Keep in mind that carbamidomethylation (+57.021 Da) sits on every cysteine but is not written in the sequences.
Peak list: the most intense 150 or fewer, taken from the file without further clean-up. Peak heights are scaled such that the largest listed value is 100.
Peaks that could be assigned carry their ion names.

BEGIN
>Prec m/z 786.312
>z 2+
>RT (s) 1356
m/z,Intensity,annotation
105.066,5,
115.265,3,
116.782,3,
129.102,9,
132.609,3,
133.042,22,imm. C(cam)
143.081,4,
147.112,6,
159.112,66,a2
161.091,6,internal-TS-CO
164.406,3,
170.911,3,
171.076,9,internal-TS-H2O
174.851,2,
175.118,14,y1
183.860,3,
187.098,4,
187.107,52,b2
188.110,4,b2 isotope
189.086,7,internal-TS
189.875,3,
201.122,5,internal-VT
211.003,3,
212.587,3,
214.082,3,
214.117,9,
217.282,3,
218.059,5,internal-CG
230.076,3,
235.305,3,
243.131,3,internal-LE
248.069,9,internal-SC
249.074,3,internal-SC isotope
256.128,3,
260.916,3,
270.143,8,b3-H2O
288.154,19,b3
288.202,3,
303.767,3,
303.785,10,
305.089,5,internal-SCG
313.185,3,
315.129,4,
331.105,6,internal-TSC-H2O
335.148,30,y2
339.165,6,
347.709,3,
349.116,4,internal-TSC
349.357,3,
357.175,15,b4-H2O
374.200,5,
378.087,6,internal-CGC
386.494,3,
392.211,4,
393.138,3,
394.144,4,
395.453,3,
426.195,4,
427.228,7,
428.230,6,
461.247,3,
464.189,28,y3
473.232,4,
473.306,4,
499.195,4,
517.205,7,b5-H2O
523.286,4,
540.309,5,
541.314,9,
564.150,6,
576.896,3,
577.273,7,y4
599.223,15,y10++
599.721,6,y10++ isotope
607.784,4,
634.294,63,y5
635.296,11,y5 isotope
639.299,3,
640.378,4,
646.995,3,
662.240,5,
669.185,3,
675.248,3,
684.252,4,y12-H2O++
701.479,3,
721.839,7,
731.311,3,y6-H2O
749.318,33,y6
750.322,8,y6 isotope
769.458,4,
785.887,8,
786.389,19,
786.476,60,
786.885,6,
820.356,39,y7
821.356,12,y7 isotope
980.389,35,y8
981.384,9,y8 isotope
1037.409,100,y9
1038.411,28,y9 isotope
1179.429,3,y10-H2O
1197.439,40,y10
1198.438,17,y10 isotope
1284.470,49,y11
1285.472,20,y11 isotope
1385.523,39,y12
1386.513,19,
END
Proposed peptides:
#1 SVTSCGCADGLECR	0.99
Calculated mass: 1570.6174 Da; Protein match: Uncharacterized protein LOC116303313 (LOC116303313, A0A6P8IQZ6); Location: 60-73; Order not fixed by the main ion series: S1-V2

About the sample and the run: Species sampled: Actinia fragacea. Sample details: extract: SDT buffer protein extract, trypsin digest. Digested with trypsin. Note that the data were acquired on Q Exactive HF with HCD fragmentation.